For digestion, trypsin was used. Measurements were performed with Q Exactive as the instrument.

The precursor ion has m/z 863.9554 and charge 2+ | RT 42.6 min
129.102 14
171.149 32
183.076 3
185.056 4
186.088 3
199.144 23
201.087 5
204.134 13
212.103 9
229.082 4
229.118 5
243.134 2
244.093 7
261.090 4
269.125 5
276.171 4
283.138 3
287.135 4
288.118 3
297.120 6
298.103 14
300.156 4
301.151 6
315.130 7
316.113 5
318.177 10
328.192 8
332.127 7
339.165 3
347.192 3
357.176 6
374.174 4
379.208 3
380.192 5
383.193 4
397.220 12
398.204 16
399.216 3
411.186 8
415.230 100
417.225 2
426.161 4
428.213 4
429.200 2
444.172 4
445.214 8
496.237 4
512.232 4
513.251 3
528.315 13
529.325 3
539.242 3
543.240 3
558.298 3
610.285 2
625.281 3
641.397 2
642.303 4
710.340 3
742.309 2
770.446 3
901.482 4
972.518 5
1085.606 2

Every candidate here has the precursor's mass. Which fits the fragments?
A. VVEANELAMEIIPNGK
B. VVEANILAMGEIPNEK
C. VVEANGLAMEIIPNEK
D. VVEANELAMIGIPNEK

Answer: A
Counting the matched b and y ions gives 11 for A, 3 for B, 3 for C and 8 for D.

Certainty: 99%
Assigned peaks:
* 204.134 = y2
* 318.177 = y3
* 415.230 = y4
* 528.315 = y5
* 641.397 = y6
* 770.446 = y7
* 901.482 = y8
* 972.518 = y9
* 1085.606 = y10
* 199.144 = b2
* 642.303 = b6
* 129.102 = y1-H2O
* 301.151 = y3-NH3
* 397.220 = y4-H2O
* 398.204 = y4-NH3
* 496.237 = b5-NH3
* 625.281 = b6-NH3
* 171.149 = a2
* 183.076 = internal EA-H2O
* 186.088 = internal AN
* 201.087 = internal EA
* 212.103 = internal PN
* 229.118 = internal VE
* 243.134 = internal EL
* 244.093 = internal NE
* 261.090 = internal ME
* 269.125 = internal PNG
* 297.120 = internal EAN-H2O
* 300.156 = internal VEA
* 315.130 = internal EAN
* 332.127 = internal AME
* 339.165 = internal NEL-H2O
* 357.176 = internal NEL
* 374.174 = internal MEI
* 428.213 = internal ANEL
* 444.172 = internal EANE
* 445.214 = internal ELAM